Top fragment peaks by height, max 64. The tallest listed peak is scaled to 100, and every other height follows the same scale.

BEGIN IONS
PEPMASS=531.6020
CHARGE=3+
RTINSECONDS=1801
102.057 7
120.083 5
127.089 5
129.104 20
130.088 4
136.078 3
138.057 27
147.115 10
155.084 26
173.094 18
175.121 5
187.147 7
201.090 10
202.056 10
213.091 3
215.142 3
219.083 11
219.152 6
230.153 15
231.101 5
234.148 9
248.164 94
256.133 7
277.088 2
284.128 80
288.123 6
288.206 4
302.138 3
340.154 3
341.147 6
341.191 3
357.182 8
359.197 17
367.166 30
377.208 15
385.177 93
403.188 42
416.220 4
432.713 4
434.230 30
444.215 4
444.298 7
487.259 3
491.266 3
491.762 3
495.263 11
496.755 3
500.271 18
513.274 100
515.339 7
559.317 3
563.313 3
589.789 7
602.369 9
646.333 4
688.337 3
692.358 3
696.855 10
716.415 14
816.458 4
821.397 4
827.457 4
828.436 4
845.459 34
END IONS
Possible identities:
1. AETLDNKEESLESK 99%
Formula: C65H109N17O29
Calculated monoisotopic mass: 1591.7577 Da
Intensity explained: 21%
Cleavages seen: 8 of 13
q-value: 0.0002
Order not shown by the fragments: A1-E2, D5-K7, S10-E12
Identified fragments: imm. E 102.057, y1-H2O 129.104, y1-NH3 130.088, y1 147.115, a2 173.094, b2 201.090, y2 234.148, b3-H2O 284.128, b3 302.138, y5 563.313, y10++ 589.789, y11++ 646.333, y12-NH3++ 688.337, y6 692.358, y12++ 696.855, y7 821.397
Apparently also in the isolation window: AM[+15.9949]ENSAGVLR, charge 2, m/z 532.27; its peaks: y1 175.121, b2 219.083, y2 288.206, y4 444.298, y5 515.339, y6 602.369, y7 716.415, y8 845.459

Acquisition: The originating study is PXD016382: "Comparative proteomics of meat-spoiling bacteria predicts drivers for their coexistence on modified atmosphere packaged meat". Sample conditions: material: bacterial cells; medium: meat simulation medium; time: exponential growth phase. The protease used was trypsin. Which instrument and fragmentation? Q Exactive HF-X and HCD.